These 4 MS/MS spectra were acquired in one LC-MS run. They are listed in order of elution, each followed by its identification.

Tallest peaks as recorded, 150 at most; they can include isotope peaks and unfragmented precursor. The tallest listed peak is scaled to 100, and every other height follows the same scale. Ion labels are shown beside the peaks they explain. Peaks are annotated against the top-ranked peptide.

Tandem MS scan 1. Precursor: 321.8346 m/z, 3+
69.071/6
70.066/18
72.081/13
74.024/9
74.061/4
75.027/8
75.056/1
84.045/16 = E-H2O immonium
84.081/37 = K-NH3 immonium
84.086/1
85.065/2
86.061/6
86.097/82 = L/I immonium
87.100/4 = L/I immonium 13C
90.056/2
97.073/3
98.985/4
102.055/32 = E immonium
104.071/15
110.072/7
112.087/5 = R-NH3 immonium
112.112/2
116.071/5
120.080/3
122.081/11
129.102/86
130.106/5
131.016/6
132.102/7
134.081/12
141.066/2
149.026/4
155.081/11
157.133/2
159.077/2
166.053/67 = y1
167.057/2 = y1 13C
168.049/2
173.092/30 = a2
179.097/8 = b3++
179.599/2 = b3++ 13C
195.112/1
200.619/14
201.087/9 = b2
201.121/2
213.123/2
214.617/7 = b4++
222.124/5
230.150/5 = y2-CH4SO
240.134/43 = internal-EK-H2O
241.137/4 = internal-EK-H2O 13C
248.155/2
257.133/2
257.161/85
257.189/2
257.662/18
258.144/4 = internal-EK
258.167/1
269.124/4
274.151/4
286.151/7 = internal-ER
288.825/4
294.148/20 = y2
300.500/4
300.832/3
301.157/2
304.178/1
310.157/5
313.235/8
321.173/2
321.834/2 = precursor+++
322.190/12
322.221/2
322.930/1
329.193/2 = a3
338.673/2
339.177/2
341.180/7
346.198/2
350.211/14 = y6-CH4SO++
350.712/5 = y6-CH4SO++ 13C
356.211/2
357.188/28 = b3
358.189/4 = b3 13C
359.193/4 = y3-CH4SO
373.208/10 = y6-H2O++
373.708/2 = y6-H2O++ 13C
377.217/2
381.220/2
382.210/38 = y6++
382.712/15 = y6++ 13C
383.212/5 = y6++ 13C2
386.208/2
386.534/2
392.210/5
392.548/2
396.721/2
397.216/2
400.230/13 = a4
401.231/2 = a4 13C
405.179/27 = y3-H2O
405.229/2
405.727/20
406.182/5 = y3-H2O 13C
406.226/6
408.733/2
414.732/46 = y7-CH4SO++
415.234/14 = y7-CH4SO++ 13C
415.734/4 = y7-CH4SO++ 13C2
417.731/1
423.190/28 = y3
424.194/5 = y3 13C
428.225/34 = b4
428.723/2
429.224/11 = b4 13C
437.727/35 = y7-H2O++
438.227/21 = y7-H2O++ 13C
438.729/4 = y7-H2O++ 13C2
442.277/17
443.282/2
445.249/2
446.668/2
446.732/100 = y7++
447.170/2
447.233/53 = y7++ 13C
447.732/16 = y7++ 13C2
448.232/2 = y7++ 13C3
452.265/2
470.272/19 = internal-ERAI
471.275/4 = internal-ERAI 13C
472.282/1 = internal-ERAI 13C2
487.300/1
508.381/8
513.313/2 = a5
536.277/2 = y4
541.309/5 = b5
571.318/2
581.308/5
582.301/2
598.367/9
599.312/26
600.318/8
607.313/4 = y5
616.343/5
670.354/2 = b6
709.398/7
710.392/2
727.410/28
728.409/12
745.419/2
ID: AERAIEKM(ox)
ID confidence: 0.99
PTMs: oxidation on M8
Chemical formula: C39H70N12O14S
Calculated monoisotopic mass: 962.4855 Da
Error: -3.7 ppm
Organism: Homo sapiens

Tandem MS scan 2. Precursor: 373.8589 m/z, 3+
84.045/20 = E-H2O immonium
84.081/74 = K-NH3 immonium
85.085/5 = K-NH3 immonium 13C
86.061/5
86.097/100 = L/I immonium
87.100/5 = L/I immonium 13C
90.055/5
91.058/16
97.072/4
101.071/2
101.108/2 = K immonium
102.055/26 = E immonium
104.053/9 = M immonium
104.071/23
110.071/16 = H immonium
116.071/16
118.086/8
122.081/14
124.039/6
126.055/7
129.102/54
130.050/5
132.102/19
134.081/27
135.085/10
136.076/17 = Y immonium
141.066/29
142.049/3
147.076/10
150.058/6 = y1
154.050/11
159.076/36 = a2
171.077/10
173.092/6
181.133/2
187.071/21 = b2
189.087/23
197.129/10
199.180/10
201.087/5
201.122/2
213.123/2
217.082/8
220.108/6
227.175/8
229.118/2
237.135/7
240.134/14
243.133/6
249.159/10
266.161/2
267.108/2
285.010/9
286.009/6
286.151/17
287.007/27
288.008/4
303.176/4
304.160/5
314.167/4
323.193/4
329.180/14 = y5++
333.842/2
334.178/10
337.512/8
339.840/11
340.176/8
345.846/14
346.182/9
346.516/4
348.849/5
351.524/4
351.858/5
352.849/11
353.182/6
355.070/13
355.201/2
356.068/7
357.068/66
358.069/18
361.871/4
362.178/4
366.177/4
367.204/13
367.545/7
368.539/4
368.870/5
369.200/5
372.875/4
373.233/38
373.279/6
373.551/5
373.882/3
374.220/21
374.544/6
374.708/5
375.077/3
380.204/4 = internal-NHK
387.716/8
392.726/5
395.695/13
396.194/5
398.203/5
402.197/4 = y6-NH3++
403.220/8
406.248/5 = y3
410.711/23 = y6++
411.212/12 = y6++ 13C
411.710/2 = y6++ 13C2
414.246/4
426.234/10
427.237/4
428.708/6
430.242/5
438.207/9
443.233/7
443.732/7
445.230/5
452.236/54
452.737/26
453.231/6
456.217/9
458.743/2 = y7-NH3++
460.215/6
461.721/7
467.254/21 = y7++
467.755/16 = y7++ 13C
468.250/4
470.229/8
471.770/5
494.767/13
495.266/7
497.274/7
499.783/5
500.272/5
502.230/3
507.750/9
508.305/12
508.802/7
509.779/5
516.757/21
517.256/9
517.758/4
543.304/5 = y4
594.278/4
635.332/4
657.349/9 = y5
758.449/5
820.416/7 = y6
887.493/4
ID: GEIYNHKKM
ID confidence: 0.99
PTMs: none
Chemical formula: C49H78N14O14S
Calculated monoisotopic mass: 1118.5543 Da
Error: +0.5 ppm
Organism: Homo sapiens

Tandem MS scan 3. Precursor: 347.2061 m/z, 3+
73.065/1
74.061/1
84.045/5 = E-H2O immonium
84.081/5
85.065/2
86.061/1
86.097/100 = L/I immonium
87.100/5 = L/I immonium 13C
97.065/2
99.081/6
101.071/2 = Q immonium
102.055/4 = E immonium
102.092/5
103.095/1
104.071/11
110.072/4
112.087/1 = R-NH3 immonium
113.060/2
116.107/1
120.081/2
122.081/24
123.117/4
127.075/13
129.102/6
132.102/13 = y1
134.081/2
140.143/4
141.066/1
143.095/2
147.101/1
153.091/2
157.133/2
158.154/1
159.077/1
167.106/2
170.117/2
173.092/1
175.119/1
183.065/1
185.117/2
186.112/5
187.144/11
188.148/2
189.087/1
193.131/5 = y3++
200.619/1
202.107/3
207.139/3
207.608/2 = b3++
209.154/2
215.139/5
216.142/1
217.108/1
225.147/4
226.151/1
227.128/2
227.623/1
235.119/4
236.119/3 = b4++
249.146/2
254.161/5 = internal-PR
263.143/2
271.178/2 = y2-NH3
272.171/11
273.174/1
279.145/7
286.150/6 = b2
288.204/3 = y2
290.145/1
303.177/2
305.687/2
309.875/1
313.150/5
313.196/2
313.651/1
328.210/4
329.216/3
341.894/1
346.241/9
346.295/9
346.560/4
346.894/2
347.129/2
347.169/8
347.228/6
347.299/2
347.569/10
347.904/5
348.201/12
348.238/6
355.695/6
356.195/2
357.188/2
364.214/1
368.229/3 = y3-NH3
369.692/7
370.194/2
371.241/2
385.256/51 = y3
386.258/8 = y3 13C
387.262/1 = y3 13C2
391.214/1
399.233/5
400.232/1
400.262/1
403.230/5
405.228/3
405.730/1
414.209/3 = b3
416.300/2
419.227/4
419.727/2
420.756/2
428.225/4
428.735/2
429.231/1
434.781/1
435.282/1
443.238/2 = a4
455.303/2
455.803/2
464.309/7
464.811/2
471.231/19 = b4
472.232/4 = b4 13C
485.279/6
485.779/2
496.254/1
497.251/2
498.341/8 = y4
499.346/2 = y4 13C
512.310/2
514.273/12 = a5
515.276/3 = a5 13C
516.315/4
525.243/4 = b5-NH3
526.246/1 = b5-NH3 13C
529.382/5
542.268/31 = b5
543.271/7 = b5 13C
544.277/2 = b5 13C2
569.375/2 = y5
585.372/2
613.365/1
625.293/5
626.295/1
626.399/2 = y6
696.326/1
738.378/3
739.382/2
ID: REQGAIPRL
ID confidence: 0.99
PTMs: none
Chemical formula: C44H78N16O13
Calculated monoisotopic mass: 1038.5934 Da
Error: +2.9 ppm
Organism: Homo sapiens

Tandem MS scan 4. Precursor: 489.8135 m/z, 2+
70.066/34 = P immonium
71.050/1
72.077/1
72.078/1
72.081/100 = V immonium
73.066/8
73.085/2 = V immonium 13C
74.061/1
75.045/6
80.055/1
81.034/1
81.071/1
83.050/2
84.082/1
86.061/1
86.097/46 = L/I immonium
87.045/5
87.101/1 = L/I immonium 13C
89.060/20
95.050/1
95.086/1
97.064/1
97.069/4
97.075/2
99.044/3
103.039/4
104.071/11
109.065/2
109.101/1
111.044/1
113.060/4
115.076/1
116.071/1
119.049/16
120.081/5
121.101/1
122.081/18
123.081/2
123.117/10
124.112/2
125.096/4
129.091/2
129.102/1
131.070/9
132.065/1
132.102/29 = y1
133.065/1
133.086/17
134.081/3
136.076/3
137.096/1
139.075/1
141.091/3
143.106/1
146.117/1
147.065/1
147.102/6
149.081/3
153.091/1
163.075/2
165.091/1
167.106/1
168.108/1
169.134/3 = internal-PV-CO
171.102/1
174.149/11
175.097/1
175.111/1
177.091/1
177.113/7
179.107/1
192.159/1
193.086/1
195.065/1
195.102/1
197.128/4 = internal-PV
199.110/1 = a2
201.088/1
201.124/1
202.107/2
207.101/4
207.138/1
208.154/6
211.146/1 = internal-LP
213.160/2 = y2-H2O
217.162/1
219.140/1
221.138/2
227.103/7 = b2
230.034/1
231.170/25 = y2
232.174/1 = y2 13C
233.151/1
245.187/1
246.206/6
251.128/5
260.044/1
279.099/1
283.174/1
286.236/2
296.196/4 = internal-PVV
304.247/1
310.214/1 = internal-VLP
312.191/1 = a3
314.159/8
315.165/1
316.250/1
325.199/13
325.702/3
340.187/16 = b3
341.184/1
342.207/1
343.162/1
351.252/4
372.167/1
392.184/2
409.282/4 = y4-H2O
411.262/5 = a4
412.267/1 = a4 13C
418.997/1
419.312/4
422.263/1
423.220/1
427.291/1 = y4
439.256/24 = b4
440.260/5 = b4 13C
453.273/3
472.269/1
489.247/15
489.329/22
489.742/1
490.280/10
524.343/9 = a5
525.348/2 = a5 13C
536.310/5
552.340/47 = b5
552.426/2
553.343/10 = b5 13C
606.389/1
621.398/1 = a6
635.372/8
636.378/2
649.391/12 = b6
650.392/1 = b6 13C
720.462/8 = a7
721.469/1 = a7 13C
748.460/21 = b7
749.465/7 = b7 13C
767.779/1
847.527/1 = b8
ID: PELVLPVVL
ID confidence: 0.99
PTMs: none
Chemical formula: C48H83N9O12
Calculated monoisotopic mass: 977.6161 Da
Error: -3.7 ppm
Organism: Homo sapiens

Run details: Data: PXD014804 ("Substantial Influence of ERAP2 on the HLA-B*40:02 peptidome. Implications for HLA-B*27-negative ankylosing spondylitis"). The sample derives from Homo sapiens. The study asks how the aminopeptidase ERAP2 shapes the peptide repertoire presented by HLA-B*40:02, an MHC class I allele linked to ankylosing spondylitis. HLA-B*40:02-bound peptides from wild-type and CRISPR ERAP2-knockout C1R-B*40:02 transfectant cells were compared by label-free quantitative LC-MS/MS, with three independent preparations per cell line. Experimental condition: strain: HMy2.C1R transfected with HLA-B*40:02; material: B lymphoblastoid cells; extract: HLA class I-bound peptides (W6/32 immunoaffinity, acid elution). Which protease was used? None; the peptides were measured undigested. Instrument: Q Exactive, HCD.